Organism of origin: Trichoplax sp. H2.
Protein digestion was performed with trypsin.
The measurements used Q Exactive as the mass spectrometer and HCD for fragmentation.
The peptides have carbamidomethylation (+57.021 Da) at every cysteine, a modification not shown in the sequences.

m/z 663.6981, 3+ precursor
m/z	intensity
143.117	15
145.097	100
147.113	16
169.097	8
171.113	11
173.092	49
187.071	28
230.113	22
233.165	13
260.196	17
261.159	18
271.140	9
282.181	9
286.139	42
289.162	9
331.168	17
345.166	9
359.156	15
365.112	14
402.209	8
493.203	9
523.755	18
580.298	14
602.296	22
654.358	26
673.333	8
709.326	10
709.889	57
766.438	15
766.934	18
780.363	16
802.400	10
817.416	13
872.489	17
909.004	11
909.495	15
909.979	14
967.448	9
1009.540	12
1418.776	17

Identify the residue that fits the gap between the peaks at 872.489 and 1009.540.
Gap: 137.051 | Match: histidine (H) | Residue mass: 137.059

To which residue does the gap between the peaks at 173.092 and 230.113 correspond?
The match is glycine (G): gap 57.021, residue mass 57.021.

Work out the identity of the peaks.
145.097 -> a2 | 709.889 -> y12(2+) | 173.092 -> b2 | 286.139 -> internal-GEV | 187.071 -> internal-GE | 230.113 -> b3 | 766.934 -> y13(2+) iso1 | 872.489 -> y7 | 260.196 -> y2 | 1418.776 -> y12 | 147.113 -> y1 | 359.156 -> b4 | 766.438 -> y13(2+) | 1009.540 -> y8 | 909.004 -> y16(2+) | 282.181 -> internal-LPA | 169.097 -> internal-PA

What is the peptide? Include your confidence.
TAGEVLPALQHNQEQIIK (confidence 0.99)